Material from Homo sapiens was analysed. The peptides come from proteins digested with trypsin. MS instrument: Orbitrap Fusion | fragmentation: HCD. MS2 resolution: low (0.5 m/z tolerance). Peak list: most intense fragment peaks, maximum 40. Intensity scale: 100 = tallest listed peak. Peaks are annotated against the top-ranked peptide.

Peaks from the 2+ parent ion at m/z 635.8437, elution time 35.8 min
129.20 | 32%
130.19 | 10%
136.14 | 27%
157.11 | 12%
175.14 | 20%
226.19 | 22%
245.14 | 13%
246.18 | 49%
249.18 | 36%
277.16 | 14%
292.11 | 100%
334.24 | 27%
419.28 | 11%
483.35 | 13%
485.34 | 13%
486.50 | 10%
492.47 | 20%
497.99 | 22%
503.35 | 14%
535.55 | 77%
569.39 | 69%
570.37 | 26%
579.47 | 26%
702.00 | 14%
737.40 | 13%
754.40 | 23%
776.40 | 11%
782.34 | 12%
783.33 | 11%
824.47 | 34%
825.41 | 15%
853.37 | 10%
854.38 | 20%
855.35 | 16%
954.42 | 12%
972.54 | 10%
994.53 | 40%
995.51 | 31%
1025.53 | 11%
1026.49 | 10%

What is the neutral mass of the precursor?
1269.673 Da. Working: subtract the proton mass 1.00728 from the m/z, then multiply by 2.

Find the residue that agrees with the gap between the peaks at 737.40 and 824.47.
Observed 87.07, residue mass 87.03, matched to serine (S).

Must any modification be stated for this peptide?
No modifications to list.

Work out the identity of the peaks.
136.14 Y immonium, 157.11 y1-H2O, 175.14 y1, 246.18 y2, 249.18 a2, 277.16 b2, 334.24 b3, 419.28 a4, 497.99 y9++, 579.47 y10++, 737.40 y6, 754.40 a7, 782.34 b7, 824.47 y7, 825.41 y7 iso1, 994.53 y9, 995.51 y9 iso1, 1025.53 b9

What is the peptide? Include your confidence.
LYGLSTFKDAR (99%)

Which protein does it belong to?
Exocyst complex component 6 (EXOC6, Q8TAG9), residues 584 to 594.

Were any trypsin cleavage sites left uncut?
Count: 1. Location: after K8.